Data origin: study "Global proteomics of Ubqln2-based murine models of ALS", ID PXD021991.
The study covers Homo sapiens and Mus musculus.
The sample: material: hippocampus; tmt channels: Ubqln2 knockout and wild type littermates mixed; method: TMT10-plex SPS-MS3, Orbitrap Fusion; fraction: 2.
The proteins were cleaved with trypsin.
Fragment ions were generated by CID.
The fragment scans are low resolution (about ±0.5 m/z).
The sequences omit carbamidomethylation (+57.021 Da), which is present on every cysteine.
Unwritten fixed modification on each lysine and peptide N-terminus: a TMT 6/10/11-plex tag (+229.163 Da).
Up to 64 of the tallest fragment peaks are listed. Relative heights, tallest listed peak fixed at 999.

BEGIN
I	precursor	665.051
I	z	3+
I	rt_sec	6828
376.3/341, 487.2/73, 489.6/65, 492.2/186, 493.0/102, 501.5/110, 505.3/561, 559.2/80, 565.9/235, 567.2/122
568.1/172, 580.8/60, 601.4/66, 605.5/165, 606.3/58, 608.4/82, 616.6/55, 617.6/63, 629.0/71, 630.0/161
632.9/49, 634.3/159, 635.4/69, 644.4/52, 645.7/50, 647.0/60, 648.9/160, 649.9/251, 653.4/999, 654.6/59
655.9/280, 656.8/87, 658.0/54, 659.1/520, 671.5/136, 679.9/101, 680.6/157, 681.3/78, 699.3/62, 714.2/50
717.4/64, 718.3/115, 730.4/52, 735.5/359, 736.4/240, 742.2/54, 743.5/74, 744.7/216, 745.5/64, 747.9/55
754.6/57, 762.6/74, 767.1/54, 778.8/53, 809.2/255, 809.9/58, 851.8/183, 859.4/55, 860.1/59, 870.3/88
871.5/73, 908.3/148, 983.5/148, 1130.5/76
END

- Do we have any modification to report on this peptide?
  No, nothing to report.

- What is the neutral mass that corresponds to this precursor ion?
  M = (m/z − 1.00728) × 3 = 1992.131 Da.

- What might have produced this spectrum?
  * QALSLQLFQTEEK - 0.99

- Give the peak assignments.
  y_1 (376.3), y_2-H2O (487.2), b_7(2+) (492.2), y_2 (505.3), b_8(2+) (565.9), a_4 (601.4), b_9(2+) (630.0), y_3 (634.3), y_3 13C (635.4), prec-H2O(3+) (659.1), b_10-H2O(2+) (671.5), b_10(2+) (680.6), y_4 (735.5), b_7 (983.5)

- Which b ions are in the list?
  b7, b8, b9 and b10.

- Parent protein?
  Zinc finger CCCH-type with G patch domain-containing protein (Zgpat, Q8VDM1, Mus musculus), residues 433 to 445.

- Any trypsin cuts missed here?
  No missed sites.